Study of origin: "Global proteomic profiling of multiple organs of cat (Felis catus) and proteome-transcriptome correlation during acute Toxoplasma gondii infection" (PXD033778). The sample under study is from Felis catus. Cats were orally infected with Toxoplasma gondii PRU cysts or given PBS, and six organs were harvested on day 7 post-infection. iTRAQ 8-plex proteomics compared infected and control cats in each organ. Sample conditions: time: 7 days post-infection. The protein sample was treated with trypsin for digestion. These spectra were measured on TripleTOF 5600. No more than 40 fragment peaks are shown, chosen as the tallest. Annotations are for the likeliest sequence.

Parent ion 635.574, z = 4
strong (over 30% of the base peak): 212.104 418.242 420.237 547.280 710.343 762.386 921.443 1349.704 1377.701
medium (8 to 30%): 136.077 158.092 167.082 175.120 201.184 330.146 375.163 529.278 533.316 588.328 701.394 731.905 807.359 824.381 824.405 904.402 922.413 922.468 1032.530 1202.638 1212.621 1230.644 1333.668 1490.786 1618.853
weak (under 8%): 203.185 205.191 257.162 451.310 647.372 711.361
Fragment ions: {"175.120": "y1", "418.242": "y4", "547.280": "y5", "710.343": "y6", "824.381": "y7", "921.443": "y8", "420.237": "b1", "533.316": "b2", "647.372": "b3", "762.386": "b4", "1032.530": "b6", "1230.644": "b8", "1377.701": "b9", "1490.786": "b10", "1618.853": "b11", "158.092": "y1-NH3", "257.162": "y2-NH3", "529.278": "y5-H2O", "807.359": "y7-NH3", "904.402": "y8-NH3", "1212.621": "b8-H2O", "1202.638": "a8", "1349.704": "a9", "212.104": "PN internal", "375.163": "PNY internal", "136.077": "immonium Y"}
Rank 1: [+304.2054]-DINDNRPTFLQPNYEGSVR, confident
Elemental formula: C103[13C]7H171N32[15N]O36; Matched intensity: 84%; Bonds covered: 14 of 18; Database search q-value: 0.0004; Protein match: Cadherin 17 (CDH17, A0ABI7Z8Y2); Taxon: Felis catus; Measured neutral mass: 2538.267 Da; Order not shown by the fragments: N5-R6, P7-T8, G16-V18